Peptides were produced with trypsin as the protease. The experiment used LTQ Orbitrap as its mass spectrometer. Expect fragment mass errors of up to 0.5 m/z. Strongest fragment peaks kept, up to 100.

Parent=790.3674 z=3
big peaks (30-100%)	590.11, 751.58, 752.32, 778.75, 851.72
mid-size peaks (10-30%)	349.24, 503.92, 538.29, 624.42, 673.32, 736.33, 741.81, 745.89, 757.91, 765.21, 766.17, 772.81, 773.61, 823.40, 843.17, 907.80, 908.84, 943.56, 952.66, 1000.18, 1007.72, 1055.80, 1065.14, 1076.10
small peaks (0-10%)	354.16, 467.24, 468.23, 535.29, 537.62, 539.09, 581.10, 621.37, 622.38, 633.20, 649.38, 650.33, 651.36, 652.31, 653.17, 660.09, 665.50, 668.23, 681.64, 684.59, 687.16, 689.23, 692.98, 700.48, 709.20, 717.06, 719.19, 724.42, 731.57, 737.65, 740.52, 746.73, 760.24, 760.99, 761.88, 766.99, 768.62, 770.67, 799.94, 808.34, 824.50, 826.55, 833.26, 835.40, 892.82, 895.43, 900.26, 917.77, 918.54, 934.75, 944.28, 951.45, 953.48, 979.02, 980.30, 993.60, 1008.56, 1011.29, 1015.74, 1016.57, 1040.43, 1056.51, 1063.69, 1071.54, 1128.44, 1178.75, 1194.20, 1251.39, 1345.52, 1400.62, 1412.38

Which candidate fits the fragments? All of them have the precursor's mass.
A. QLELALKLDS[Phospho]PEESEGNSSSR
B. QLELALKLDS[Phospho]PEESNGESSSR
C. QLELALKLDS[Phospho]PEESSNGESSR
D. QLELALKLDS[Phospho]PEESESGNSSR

Choice C, QLELALKLDS[Phospho]PEESSNGESSR.

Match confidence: 99%
Fragment assignments:
349.24 y3
354.16 b3-NH3
467.24 b4-NH3
535.29 y5
538.29 b5-NH3
590.11 y11^2
624.42 y12-H3PO4^2
649.38 y6
651.36 b6-NH3
673.32 y12^2
736.33 y7
757.91 prec-H3PO4^3
823.40 y8
824.50 y8 M+1
851.72 y15^2
907.80 y16^2
917.77 b16^2
943.56 y17^2
952.66 y9
953.48 y9 M+1
1000.18 y18^2
1007.72 b9-NH3
1008.56 b9-NH3 M+1
1178.75 y11
1345.52 y12